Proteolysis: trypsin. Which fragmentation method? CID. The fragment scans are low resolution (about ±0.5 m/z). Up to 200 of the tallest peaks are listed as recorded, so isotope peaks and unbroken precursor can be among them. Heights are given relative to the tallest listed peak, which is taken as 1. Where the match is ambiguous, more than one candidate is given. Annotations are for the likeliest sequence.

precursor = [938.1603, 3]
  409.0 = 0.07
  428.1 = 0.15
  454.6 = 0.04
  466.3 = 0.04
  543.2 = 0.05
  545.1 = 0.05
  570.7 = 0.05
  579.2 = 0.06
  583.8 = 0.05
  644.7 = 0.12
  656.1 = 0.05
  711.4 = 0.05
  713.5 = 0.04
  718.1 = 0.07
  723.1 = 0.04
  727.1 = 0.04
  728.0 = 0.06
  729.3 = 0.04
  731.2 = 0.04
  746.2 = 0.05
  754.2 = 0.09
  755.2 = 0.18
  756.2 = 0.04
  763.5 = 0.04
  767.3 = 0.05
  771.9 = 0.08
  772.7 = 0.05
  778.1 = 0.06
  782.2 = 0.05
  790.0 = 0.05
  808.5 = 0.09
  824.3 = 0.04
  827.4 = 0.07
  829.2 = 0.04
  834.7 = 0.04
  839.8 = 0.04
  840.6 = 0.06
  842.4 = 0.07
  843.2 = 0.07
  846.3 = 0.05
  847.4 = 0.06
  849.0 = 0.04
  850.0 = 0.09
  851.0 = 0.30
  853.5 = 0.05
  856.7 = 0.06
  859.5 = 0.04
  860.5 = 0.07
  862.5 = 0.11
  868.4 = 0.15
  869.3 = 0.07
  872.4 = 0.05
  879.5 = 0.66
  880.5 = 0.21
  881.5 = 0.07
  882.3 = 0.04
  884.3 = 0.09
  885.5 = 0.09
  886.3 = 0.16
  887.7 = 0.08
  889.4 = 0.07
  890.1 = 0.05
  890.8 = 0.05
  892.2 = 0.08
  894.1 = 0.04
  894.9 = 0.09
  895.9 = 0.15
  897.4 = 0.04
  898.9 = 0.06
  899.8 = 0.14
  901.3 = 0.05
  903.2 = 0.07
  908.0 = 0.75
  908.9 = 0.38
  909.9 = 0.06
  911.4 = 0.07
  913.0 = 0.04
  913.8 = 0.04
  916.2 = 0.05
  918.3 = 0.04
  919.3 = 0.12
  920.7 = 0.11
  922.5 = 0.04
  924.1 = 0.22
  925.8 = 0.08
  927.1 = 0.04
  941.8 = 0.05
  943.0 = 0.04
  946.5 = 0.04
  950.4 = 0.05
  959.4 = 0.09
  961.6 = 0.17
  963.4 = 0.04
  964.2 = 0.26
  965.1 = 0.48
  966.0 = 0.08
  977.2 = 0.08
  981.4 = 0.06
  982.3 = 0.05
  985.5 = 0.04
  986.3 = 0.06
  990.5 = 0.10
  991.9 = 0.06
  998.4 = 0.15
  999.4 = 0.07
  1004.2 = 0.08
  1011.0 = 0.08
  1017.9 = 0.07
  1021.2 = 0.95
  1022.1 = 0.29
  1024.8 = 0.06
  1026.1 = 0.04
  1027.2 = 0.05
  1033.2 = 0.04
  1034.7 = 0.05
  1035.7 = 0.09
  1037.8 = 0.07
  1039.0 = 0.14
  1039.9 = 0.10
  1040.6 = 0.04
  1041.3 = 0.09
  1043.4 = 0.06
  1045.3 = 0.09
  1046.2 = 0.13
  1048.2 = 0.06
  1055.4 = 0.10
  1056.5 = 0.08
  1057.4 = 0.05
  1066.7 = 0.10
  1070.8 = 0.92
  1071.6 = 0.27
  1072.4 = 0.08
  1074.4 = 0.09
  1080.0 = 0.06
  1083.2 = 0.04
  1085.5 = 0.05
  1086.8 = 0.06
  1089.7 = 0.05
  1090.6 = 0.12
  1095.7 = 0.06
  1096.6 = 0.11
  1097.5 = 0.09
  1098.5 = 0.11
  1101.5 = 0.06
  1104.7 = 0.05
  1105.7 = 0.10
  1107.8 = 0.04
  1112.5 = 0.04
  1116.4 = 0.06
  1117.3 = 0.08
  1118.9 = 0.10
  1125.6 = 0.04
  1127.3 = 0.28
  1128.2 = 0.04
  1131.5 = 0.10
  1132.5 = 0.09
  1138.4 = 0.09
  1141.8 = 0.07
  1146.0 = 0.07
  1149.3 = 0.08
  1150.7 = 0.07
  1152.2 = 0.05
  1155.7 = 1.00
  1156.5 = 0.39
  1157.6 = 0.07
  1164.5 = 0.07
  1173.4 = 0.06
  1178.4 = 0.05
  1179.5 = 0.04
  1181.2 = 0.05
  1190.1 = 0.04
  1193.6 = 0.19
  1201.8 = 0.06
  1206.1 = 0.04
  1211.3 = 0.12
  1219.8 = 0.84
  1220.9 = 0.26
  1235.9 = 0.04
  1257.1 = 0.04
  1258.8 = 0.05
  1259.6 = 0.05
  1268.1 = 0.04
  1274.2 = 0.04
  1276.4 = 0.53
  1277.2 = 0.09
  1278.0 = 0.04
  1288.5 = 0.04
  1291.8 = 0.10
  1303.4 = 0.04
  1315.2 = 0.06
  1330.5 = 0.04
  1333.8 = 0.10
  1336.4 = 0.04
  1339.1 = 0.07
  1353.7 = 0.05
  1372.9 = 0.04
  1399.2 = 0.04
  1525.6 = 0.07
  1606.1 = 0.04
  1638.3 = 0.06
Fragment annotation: 1155.7 y22^2 | 1021.2 y19^2 | 1070.8 y20^2 | 1219.8 y23^2 | 908.0 y17^2 | 879.5 y16^2 | 1276.4 y24^2 | 851.0 y15^2 | 1127.3 y21^2 | 862.5 y7 or b16^2 | 1353.7 y12
Possible sequences:
1. FNIQGLVIIGGFEAYTGGLELMEGRK - probable, 90%
PTMs: none
Elemental formula: C128H202N32O37S
Theoretical neutral mass: 2811.4629 Da
Cleavages seen: 10 of 25
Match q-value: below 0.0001
Measured neutral mass: 2811.459 Da
Stretches of unproven order: F1-N2, F12-A14, Y15-K26